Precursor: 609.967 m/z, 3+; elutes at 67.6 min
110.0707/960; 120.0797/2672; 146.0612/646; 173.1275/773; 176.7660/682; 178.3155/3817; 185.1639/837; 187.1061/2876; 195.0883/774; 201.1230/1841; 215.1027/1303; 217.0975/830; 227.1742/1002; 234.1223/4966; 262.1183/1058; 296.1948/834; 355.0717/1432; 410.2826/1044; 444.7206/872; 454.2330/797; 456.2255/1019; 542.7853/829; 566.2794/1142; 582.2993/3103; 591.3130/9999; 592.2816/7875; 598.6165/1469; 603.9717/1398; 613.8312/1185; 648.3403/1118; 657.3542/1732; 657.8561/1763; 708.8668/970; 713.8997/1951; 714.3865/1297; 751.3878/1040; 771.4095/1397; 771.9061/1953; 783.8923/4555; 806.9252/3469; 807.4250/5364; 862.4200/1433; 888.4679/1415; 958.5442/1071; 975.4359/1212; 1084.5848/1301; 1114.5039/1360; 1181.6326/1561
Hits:
- NFGDVNPPVHAWATFR [fairly high]
Modified residues: none
Elemental formula: C85H118N24O22
Theoretical neutral mass: 1826.8853 Da
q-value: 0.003
Termini: one end was not made by the enzyme
Marked peaks:
y6 751.3878
y7(2+) 444.7206
y9 1084.5848
y9(2+) 542.7853
y10 1181.6326
y10(2+) 591.3130
y11(2+) 648.3403
y14(2+) 783.8923
b2 262.1183
y10-H2O(2+) 582.2993
a2 234.1223
precursor-H2O(3+) 603.9717
imm(H) 110.0707
imm(F) 120.0797

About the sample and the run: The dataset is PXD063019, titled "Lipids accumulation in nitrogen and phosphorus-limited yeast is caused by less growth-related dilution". Organisms in this study: Yarrowia lipolytica and Rhodotorula toruloides. Conditions of this sample: strain: IFO0880; material: cells; method: label-free data-dependent acquisition, Orbitrap Fusion Lumos. For digestion, trypsin was used. Spectra were acquired by HCD fragmentation.